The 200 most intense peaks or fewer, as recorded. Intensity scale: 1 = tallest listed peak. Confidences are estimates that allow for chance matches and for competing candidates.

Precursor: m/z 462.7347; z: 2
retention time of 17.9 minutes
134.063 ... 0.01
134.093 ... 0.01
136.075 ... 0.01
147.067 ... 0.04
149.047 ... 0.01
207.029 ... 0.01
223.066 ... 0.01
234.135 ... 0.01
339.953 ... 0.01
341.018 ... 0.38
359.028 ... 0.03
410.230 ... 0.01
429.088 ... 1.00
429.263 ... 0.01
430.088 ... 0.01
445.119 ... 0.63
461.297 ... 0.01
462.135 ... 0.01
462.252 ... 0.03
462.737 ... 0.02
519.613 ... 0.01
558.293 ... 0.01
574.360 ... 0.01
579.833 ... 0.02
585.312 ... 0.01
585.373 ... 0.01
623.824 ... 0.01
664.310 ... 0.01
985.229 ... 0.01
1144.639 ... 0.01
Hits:
- FLMASNNK (0.60)
Measured neutral mass: 923.455 Da
Explained peaks: b6 664.310 | parent²⁺ 462.737

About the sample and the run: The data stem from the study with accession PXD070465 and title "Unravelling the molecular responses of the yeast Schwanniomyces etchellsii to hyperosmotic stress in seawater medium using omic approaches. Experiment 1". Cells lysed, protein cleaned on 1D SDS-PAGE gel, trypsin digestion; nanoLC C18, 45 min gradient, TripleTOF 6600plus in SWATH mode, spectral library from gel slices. Digestion was done with trypsin. Spectra were acquired on TripleTOF 6600+.